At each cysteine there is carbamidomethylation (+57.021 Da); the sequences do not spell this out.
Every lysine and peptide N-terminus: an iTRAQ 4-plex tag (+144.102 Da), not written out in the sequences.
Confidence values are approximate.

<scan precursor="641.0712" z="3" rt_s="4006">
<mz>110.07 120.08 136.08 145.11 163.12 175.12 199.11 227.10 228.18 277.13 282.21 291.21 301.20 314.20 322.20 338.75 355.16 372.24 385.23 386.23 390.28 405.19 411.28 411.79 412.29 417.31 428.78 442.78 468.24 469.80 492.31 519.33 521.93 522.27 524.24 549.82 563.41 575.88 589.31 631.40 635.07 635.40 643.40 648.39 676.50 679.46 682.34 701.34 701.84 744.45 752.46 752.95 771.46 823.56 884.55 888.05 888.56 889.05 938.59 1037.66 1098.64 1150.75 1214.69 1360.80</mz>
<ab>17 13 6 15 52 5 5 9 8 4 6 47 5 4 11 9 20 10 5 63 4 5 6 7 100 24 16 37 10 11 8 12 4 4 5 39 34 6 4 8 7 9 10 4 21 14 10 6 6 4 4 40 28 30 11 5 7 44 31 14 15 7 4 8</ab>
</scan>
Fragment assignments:
- 291.21: y1 +K
- 563.41: y2 +K
- 282.21: y2^2
- 676.50: y3 +L
- 338.75: y3^2
- 823.56: y4 +F
- 412.29: y4^2
- 938.59: y5 +D
- 469.80: y5^2
- 1037.66: y6 +V
- 519.33: y6^2
- 1150.75: y7 +I
- 575.88: y7^2
- 752.95: y10^2 +PEQ
- 417.31: b1 +K
- 643.40: b3 +PE
- 322.20: b3^2
- 771.46: b4 +Q
- 386.23: b4^2
- 884.55: b5 +I
- 442.78: b5^2
- 492.31: b6^2 +V
- 1098.64: b7 +D
- 549.82: b7^2
- 631.40: y8-NH3^2
- 635.07: prec-H2O^3
- 635.40: prec-NH3^3
- 199.11: int. PE-CO
- 227.10: int. PE
- 355.16: int. PEQ
- 468.24: int. PEQI
- 648.39: int. DFLK
- 682.34: int. PEQIVD
- 120.08: F immonium
- 145.11: tag ion
Best match: KPEQIVDFLKK [0.99]
PTMs: only the fixed ones; Molecular formula: C79[13C]12H153N19[15N]4O21; Calculated mass: 1920.1895 Da; Precursor mass error: +1.2 ppm; Matched intensity: 73%; Backbone bonds with an ion: 9 of 10; Protein: Serine/threonine-protein phosphatase 6 regulatory subunit 3 (PPP6R3, Q5H9R7); Location: 135-145; Organism: Homo sapiens; Neutral mass: 1920.192 Da; Residues the ladder does not order: P2-E3

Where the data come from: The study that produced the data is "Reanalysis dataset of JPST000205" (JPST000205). In terms of species, the sample is from Homo sapiens. Protease: trypsin. Which instrument? LTQ Orbitrap Velos.